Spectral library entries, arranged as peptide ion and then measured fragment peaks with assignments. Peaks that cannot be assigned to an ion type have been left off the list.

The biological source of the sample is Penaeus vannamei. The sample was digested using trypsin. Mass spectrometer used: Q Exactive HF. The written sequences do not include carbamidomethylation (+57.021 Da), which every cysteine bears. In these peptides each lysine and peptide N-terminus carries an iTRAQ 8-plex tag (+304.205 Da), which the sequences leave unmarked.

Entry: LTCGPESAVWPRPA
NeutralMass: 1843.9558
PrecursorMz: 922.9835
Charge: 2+
ms2:
  - [159.091, 12, "immonium W"]
  - [187.107, 16, "y2"]
  - [254.160, 9, "internal-PR"]
  - [390.296, 18, "a1"]
  - [418.289, 100, "b1"]
  - [423.234, 11, "y4-NH3"]
  - [440.261, 38, "y4"]
  - [501.327, 17, "b2-H2O"]
  - [519.337, 13, "b2"]
  - [626.343, 21, "y5"]
  - [651.373, 6, "a3"]
  - [679.368, 9, "b3"]
  - [725.410, 7, "y6"]
  - [736.390, 11, "b4"]
  - [796.440, 6, "y7"]
  - [883.481, 22, "y8"]
  - [913.973, 7, "precursor-H2O^2"]
  - [962.484, 6, "b6"]
  - [1109.571, 17, "y10"]
  - [1120.557, 9, "b8"]
  - [1166.595, 25, "y11"]
  - [1219.622, 12, "b9"]
  - [1326.620, 20, "y12"]
  - [1427.673, 47, "y13"]
Reliability: firm, 99%